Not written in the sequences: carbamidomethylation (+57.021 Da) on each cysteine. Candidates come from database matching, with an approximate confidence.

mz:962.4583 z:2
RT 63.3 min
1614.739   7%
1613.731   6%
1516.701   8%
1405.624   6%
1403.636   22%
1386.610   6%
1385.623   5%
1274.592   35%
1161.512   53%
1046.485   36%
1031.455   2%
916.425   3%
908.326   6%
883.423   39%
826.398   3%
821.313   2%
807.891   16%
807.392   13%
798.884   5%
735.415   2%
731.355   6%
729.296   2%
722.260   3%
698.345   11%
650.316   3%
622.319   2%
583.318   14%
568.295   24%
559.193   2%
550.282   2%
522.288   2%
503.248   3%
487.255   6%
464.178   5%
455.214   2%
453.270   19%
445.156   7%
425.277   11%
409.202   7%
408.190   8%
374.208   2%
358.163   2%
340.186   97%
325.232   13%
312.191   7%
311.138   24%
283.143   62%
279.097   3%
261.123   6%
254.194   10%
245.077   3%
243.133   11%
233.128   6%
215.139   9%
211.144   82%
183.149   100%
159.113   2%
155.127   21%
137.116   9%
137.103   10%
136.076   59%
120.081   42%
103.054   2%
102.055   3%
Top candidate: FYPLEIDYGQDEEAVK(+8) [99%]
Chemical formula: C82[13C]6H126N16[15N]2O30
Monoisotopic mass: 1922.9029 Da
Precursor mass error: -0.5 ppm
Matched intensity: 90%
Cleavages seen: 13 of 15
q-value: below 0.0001
Organism: Homo sapiens
Measured neutral mass: 1922.902 Da
Order taken from the database: F1-Y2
Labelled peaks: y1 (155.127), y2 (254.194), y3 (325.232), y5 (583.318), y6 (698.345), y7 (826.398), y8 (883.423), y9 (1046.485), y10 (1161.512), y11 (1274.592), y12 (1403.636), y14 2+ (807.392), b2 (311.138), b3 (408.190), b5 (650.316), y1-H2O (137.116), y12-H2O (1385.623), y12-NH3 (1386.610), y14-NH3 2+ (798.884), a2 (283.143), a5 (622.319), int. PL-CO (183.149), int. PL (211.144), int. LE-CO (215.139), int. YP-CO (233.128), int. LE (243.133), int. DE (245.077), int. YP (261.123), int. DY (279.097), int. PLE (340.186), int. EID (358.163), int. YPL (374.208), int. DEEA (445.156), int. PLEI (453.270), int. DYGQ (464.178), int. YPLE (503.248), int. PLEID (568.295), int. PLEIDY (731.355), Imm-E (102.055), Imm-F (120.081), Imm-Y (136.076), y14 2+ isotope (807.891)

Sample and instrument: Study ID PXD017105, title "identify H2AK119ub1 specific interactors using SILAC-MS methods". Taxon: Homo sapiens. Conditions of this sample: strain: HEK293T; material: nuclear extract pull-down; extract: mononucleosome pull-down, in-gel digest; bait: H2AK119ub1 mononucleosome and unmodified H2A mononucleosome mixed. Digested with trypsin. Fragmentation: HCD; instrument: Q Exactive.